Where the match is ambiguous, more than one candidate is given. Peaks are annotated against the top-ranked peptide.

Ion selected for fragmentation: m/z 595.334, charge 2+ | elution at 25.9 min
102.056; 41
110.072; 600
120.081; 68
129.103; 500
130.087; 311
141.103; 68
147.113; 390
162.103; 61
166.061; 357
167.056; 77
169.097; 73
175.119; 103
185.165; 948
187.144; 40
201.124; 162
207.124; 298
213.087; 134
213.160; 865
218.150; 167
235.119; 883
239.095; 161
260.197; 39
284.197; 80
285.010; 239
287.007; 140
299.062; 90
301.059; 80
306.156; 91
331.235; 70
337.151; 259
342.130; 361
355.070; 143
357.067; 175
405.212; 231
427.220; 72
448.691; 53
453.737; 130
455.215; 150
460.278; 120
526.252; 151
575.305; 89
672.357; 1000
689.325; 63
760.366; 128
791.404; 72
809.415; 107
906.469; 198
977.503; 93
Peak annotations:
* 102.056 = imm E
* 110.072 = imm H
* 129.103 = y1-H2O
* 130.087 = y1-NH3
* 141.103 = int. AP-CO
* 147.113 = y1
* 169.097 = int. AP
* 185.165 = a2
* 201.124 = y2-NH3
* 207.124 = int. PH-CO
* 213.087 = int. PD
* 213.160 = b2
* 218.150 = y2
* 235.119 = int. PH
* 284.197 = b3
* 306.156 = int. APH
* 331.235 = y3
* 342.130 = int. PDE
* 405.212 = y7 2+
* 453.737 = y8 2+
* 455.215 = int. PDEL
* 460.278 = y4
* 526.252 = int. PDELA
* 575.305 = y5
* 672.357 = y6
* 689.325 = int. PHPDEL
* 791.404 = y7-H2O
* 809.415 = y7
* 906.469 = y8
* 977.503 = y9
Sequence: VLAPHPDELAK (high, 99%)
Mods: none
Intensity explained: 79%
Backbone bonds with an ion: 9 of 10
Organism: Equus caballus
Observed mass: 1188.653 Da
Termini: one end was not made by the enzyme

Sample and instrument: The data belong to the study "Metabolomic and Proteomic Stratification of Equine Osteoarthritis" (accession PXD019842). Sample source (organism): Equus caballus. Conditions of this sample: material: synovial fluid; extract: native (no depletion). Proteolysis: trypsin. Instrument for these spectra: Q Exactive.